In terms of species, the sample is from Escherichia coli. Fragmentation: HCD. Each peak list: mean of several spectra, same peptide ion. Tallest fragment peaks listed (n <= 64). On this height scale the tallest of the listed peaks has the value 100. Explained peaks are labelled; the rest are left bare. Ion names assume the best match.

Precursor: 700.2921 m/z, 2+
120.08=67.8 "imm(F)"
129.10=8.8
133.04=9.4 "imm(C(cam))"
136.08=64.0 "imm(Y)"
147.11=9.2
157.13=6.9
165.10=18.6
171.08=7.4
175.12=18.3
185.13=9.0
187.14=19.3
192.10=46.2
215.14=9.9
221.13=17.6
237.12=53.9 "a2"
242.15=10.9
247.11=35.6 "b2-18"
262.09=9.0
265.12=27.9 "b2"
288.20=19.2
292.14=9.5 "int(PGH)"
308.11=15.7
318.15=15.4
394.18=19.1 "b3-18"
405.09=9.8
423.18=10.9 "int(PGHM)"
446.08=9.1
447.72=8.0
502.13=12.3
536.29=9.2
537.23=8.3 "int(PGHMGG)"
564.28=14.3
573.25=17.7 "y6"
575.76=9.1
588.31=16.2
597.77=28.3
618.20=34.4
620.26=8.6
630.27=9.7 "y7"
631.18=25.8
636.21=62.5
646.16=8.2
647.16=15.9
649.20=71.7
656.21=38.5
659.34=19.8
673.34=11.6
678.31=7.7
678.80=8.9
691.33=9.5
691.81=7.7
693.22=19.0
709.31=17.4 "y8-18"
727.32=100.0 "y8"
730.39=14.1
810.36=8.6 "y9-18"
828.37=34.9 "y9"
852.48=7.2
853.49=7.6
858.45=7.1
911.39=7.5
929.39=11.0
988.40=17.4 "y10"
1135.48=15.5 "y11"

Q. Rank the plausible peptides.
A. YTFC(cam)TPGHMGGTA
Chance of being right: 0.99

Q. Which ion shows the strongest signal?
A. That's y8 at m/z 727.32, in other words the last 8 residues (PGHMGGTA), charge 1+.

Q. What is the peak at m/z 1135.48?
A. The peak at m/z 1135.48 belongs to y11, i.e. the last 11 residues (FCTPGHMGGTA), charge 1+.

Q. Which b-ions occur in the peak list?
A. b2.